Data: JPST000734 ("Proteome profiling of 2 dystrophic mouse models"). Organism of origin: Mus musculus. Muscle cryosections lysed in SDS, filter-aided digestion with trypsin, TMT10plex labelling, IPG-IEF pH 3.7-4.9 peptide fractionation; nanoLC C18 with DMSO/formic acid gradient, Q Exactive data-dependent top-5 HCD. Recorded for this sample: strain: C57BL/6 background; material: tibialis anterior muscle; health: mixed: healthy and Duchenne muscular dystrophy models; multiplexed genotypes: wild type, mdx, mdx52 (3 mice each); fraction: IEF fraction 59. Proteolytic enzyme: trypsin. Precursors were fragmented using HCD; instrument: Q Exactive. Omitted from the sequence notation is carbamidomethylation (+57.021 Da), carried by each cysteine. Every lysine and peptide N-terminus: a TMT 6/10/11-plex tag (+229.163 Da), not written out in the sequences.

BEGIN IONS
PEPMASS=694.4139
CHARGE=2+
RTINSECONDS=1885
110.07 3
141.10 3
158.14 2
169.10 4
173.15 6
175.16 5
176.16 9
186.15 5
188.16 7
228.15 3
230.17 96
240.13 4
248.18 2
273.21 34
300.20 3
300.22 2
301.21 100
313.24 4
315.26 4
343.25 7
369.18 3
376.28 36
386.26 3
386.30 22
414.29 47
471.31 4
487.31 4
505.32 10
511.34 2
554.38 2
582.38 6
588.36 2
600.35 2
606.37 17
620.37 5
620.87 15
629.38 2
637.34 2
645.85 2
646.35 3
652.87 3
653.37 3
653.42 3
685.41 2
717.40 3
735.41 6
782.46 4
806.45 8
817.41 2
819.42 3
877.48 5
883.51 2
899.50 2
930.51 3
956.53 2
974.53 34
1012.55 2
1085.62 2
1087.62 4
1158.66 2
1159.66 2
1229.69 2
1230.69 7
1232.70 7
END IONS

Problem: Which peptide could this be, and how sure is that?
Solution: ALPAAETEK (0.99)

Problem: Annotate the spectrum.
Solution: 141.10: internal PA-28 | 169.10: internal PA | 230.17: whole tag | 240.13: internal PAA | 273.21: a1 | 301.21: b1 | 369.18: internal PAAE | 376.28: y1 | 386.30: a2 | 414.29: b2 | 487.31: y2-18 | 505.32: y2 | 511.34: b3 | 554.38: a4 | 582.38: b4 | 588.36: y3-18 | 606.37: y3 | 653.42: b5 | 685.41: precursor-18(2+) | 717.40: y4-18 | 735.41: y4 | 782.46: b6 | 806.45: y5 | 877.48: y6 | 883.51: b7 | 956.53: y7-18 | 974.53: y7 | 1012.55: b8 | 1087.62: y8

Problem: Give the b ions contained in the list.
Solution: b1, b2, b3, b4, b5, b6, b7 and b8.